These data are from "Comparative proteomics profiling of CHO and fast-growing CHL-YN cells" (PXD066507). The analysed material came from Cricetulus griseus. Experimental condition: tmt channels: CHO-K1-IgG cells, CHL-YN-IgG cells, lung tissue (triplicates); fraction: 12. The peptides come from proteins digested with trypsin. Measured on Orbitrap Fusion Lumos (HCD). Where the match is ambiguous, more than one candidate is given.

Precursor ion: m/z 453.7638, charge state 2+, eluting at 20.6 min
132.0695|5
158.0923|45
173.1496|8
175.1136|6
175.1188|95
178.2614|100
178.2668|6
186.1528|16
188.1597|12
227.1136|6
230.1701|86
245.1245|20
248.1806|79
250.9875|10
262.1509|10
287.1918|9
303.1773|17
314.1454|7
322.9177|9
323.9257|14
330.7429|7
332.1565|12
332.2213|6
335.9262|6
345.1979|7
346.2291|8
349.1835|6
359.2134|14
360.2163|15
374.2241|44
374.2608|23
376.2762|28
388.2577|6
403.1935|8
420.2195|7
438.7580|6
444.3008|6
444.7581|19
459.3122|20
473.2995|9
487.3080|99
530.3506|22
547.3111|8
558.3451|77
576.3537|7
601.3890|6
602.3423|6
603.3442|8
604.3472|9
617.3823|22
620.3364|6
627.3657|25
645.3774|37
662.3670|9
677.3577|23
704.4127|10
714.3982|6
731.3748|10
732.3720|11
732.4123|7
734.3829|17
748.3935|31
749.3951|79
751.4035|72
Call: (+229.16)-GSLASSR (probable); (+229.16)-GSIASSR (outside chance)
Leucine and isoleucine cannot be told apart here.
Mods: a TMT 6/10/11-plex tag on the N-terminus
Formula: C34[13C]4H68N11[15N]O13
Theoretical neutral mass: 905.5133 Da
Mass error: -0.3 ppm
Matched intensity: 49%
Bond coverage: 6 of 6
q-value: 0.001
Measured neutral mass: 905.513 Da
Fragment matches for the leading candidate: 175.12 -> y1, 262.15 -> y2, 349.18 -> y3, 420.22 -> y4, 620.34 -> y6, 287.19 -> b1, 374.22 -> b2, 487.31 -> b3, 558.35 -> b4, 645.38 -> b5, 732.41 -> b6, 158.09 -> y1-NH3, 245.12 -> y2-NH3, 332.16 -> y3-NH3, 403.19 -> y4-NH3, 627.37 -> b5-H2O, 714.40 -> b6-H2O, 346.23 -> a2, 459.31 -> a3, 530.35 -> a4, 617.38 -> a5, 704.41 -> a6, 444.76 -> prec-H2O 2+, 230.17 -> cleaved tag